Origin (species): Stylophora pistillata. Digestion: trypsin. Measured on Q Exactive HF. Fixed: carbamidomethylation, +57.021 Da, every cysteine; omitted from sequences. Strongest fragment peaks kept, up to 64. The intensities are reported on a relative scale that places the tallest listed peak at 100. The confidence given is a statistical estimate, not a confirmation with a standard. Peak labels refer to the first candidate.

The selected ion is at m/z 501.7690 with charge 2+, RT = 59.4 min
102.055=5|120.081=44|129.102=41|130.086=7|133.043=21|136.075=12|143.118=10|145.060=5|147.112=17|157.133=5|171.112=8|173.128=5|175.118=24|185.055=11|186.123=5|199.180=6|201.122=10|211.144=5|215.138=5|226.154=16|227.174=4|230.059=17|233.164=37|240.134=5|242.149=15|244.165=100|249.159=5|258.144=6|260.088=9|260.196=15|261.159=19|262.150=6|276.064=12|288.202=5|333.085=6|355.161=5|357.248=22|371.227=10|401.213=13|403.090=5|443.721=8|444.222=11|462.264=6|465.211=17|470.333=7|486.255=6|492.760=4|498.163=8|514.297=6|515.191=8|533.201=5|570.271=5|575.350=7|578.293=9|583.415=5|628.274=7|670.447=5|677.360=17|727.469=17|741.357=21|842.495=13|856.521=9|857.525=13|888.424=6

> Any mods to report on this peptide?
No, none.

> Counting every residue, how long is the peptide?
Residues: 9.

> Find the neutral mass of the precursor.
Result 1001.523 Da; calc: (m/z − 1.00728) × 2.

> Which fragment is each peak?
y1 +K = 147.112, y2 +P = 244.165, y3 +L = 357.248, y4 +I = 470.333, y5 +L = 583.415, y6 +S = 670.447, y7 +G = 727.469, y8 +D = 842.495, b2 +CD = 276.064, b3 +G = 333.085, b5 +SL = 533.201, y1-18 = 129.102, y1-17 = 130.086, y2-18 = 226.154, b5-18 = 515.191, b6-18 = 628.274, b7-18 = 741.357, a1 = 133.043, precursor-18^2 = 492.760, int GSL-18 = 240.134, int GSL = 258.144, int DGS = 260.088, int GSLI = 371.227

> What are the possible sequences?
CDGSLILPK
Estimated probability: 0.99

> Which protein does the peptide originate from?
Galaxin-like repeats domain-containing protein (AWC38_SpisGene11963, A0A2B4S4I5), residues 268 to 276.

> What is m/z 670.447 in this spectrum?
m/z 670.447 is y6: the last 6 residues (SLILPK), charge 1+.